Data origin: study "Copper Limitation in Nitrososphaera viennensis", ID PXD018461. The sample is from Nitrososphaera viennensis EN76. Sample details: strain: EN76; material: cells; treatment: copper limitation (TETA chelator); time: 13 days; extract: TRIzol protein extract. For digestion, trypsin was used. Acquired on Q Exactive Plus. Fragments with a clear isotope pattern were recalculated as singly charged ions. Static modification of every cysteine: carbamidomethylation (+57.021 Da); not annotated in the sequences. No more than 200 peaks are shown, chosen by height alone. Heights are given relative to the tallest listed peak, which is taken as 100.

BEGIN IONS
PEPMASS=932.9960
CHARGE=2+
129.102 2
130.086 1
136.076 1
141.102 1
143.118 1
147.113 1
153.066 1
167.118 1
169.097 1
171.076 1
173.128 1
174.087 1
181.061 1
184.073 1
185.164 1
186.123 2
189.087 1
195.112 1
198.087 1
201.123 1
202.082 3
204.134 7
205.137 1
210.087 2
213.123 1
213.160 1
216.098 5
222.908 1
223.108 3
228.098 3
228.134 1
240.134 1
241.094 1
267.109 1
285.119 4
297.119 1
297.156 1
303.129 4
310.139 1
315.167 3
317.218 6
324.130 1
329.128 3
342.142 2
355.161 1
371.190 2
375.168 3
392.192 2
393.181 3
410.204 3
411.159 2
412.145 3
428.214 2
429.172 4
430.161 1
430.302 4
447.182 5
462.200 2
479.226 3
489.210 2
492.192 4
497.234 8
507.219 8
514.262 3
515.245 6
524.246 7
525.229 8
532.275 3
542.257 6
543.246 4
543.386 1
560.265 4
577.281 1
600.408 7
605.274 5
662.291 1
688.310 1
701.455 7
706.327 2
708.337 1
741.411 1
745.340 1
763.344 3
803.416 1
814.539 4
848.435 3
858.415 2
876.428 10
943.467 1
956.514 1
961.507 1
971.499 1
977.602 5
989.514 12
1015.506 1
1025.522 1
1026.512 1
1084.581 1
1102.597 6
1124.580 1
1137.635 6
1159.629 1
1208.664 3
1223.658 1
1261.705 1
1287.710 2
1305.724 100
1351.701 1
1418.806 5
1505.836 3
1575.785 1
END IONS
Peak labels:
mz,ion
147.113,y1 +K
204.134,y2 +G
317.218,y3 +L
430.302,y4 +L
543.386,y5 +L
600.408,y6 +G
701.455,y7 +T
814.539,y8 +L
977.602,y9 +Y
1137.635,y10 +C
1208.664,y11 +A
1305.724,y12 +P
1418.806,y13 +L
1505.836,y14 +S
447.182,b5
560.265,b6 +L
129.102,y1-H2O
130.086,y1-NH3
186.123,y2-H2O
1287.710,y12-H2O
228.098,b3-H2O
342.142,b4-H2O
429.172,b5-H2O
430.161,b5-NH3
542.257,b6-H2O
543.246,b6-NH3
532.275,a6
141.102,int. PA-CO
169.097,int. PA
171.076,int. ST-H2O
173.128,int. SL-CO
174.087,int. NS-CO
184.073,int. NS-H2O
189.087,int. ST
198.087,int. TN-H2O
201.123,int. SL
202.082,int. NS
216.098,int. TN
285.119,int. STN-H2O
297.156,int. NSL-H2O
303.129,int. STN
315.167,int. NSL
329.128,int. PAC
492.192,int. PACY
605.274,int. PACYL
706.327,int. PACYLT
136.076,imm. Y
205.137,y2 isotope
Interpretation: GSTNSLPACYLTGLLLGK, 0.99
Modifications: only the fixed ones; Theoretical neutral mass: 1863.9764 Da; Share of listed intensity explained: 64%; Backbone bonds with an ion: 14 of 17; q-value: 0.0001; Protein match: Large ribosomal subunit protein uL18 (rpl18p, A0A060HR24); Taxon: Nitrososphaera viennensis; Measured neutral mass: 1863.977 Da